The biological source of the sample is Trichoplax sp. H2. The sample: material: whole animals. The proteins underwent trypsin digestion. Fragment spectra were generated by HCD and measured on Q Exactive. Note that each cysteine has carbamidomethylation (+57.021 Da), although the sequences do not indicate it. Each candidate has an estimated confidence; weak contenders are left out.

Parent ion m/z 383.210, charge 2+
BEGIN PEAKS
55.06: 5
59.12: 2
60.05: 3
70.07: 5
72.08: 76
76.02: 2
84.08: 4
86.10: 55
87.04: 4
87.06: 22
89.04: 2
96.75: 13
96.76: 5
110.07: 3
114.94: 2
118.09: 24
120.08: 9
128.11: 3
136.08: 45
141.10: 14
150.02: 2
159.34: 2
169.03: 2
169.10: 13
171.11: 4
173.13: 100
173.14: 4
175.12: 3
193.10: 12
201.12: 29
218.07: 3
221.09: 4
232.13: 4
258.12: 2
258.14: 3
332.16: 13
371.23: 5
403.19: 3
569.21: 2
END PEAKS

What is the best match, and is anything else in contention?
SIIGYNV, 0.95

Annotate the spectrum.
118.09 (y1), 232.13 (y2), 201.12 (b2), 371.23 (b4), 60.05 (a1), 173.13 (a2), 171.11 (internal-IG), 193.10 (internal-GY-CO), 221.09 (internal-GY), 72.08 (V immonium), 86.10 (L/I immonium), 87.06 (N immonium), 136.08 (Y immonium)